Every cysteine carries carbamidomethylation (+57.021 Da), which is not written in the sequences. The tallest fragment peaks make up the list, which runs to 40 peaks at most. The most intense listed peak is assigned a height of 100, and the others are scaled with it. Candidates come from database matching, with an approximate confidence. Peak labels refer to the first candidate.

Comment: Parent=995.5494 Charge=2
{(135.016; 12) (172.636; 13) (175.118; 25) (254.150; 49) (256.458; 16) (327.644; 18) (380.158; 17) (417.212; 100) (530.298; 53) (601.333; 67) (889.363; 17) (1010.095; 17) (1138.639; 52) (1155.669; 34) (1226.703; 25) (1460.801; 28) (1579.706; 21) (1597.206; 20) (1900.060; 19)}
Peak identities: 175.118 is y1, 1155.669 is y10, 1226.703 is y11, 1460.801 is y13, 254.150 is b2, 417.212 is b3, 530.298 is b4, 601.333 is b5, 1138.639 is y10-NH3
Candidate peptides:
#1 [Delta:H(2)C(2)]-INYLAYAPEIAAVMLRR | toss-up, 40%
Observed mass: 1989.084 Da

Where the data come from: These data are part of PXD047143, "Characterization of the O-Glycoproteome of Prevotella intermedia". The sample was prepared from Prevotella intermedia ATCC 25611 = DSM 20706. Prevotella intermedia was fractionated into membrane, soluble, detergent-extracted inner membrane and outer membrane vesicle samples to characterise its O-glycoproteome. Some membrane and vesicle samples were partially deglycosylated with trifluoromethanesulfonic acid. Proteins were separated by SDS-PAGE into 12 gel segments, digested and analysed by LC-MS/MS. Conditions of this sample: strain: ATCC 25611. Digestion of the proteins employed trypsin. Instrument used: Orbitrap Fusion Lumos.